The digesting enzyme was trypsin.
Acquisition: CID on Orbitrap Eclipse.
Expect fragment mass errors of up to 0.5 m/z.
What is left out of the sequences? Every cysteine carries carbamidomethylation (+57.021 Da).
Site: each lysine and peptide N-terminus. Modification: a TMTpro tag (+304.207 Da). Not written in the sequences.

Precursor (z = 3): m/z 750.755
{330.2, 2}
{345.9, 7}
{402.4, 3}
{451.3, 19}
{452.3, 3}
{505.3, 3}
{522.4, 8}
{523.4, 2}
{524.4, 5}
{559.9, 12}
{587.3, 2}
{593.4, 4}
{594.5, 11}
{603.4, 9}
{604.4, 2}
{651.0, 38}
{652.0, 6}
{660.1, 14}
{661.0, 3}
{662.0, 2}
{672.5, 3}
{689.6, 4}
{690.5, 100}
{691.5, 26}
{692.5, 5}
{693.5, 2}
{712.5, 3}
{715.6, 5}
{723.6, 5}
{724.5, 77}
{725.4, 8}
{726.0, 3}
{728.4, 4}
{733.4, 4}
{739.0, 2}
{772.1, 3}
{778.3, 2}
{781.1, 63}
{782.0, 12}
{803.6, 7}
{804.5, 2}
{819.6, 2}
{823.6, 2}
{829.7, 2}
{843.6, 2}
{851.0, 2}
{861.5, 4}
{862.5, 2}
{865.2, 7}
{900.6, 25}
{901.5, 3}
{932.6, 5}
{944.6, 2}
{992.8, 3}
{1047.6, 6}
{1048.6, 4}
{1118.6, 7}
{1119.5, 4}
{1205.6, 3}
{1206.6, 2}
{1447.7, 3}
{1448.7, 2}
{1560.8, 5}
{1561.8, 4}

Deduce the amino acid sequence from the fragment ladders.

The 3+ precursor at m/z 750.755 corresponds to a neutral mass of 2249.243 Da.

y series, read from the C-terminus, starting from water plus a proton (19.018):
y1 451.3: +432.3 = K(+304.21)
y2 522.4: +71.1 = A
y3 593.4: +71.0 = A
y4 690.5: +97.1 = P
y5 803.6: +113.1 = L/I
y6 932.6: +129.0 = E
Remaining mass between the last y ion and MH+: 1317.7 = residues not identified by this step

Here is the b series, read from the N-terminus and starting from a proton (1.007):
b2 505.3: +504.3 = a gap, perhaps A + E, or L/I + S, or T + V, after taking off the terminal +304.21
b4 733.4: +228.1 = a gap, perhaps D + L/I, or E + V, or M + P, or N + N
b5 861.5: +128.1 = Q
b6 1047.6: +186.1 = W
b7 1118.6: +71.0 = A
b8 1205.6: +87.0 = S
b10 1447.7: +242.1 = a gap, perhaps E + L/I, or N + Q
b11 1560.8: +113.1 = L/I

Joining the ladders at b 1205.6 and y 932.6: 113.1 = L/I

From these steps alone: {504.3}{228.1}QWASLELPAAK. I and L are not distinguished.

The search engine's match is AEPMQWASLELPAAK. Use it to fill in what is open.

Gap 504.3 -> [TMTpro]-AE (504.287)
Gap 228.1 -> PM (228.093)
Peptide mass: 2249.238 Da (calculated).

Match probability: 99%
Assigned peaks: 690.5 is y4, 724.5 is b10^2, 781.1 is b11^2, 651.0 is b9-H2O^2, 691.5 is y4 iso1, 900.6 is b14^2, 451.3 is y1, 660.1 is b9^2, 559.9 is b7^2, 594.5 is b8-H2O^2, 603.4 is b8^2, 522.4 is y2, 803.6 is y5, 345.9 is y4^2, 1118.6 is b7, 1047.6 is b6, 932.6 is y6, 1560.8 is b11, 861.5 is b5, 733.4 is b4, 593.4 is y3, 1561.8 is b11 iso1, 1119.5 is b7 iso1, 1048.6 is b6 iso1, 505.3 is b2, 452.3 is y1 iso1, 1205.6 is b8, 402.4 is y5^2, 672.5 is y4-H2O, 1447.7 is b10, 804.5 is y5 iso1, 829.7 is b12^2, 862.5 is b5 iso1, 1206.6 is b8 iso1, 1448.7 is b10 iso1